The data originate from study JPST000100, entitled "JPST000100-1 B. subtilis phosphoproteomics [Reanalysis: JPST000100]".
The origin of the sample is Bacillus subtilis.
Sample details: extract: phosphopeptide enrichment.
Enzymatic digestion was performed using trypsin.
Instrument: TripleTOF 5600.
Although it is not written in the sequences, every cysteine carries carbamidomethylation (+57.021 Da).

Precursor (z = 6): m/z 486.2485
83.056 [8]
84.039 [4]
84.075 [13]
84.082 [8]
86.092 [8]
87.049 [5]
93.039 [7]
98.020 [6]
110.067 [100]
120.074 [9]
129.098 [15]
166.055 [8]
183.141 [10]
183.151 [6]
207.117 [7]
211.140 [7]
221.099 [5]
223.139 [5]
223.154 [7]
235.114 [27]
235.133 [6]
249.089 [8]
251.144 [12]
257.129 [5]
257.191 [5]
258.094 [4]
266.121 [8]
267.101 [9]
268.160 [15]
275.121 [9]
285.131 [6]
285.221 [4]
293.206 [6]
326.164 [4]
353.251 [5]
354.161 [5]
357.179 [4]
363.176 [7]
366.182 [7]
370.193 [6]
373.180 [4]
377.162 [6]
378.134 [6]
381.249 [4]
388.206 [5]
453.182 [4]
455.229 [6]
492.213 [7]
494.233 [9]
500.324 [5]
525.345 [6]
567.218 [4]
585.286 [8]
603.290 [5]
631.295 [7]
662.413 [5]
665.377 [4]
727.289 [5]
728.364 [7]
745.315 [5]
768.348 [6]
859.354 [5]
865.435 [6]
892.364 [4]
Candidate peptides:
#1 NNRTDEEHPLGIFHPHQEVHHIKK, 60%
Precursor neutral mass: 2911.447 Da
Fragment matches: 84.082 (Imm-K-NH3) | 235.114 (b4-NH3^2) | 381.249 (y6^2) | 525.345 (y4) | 662.413 (y5) | 859.354 (b7)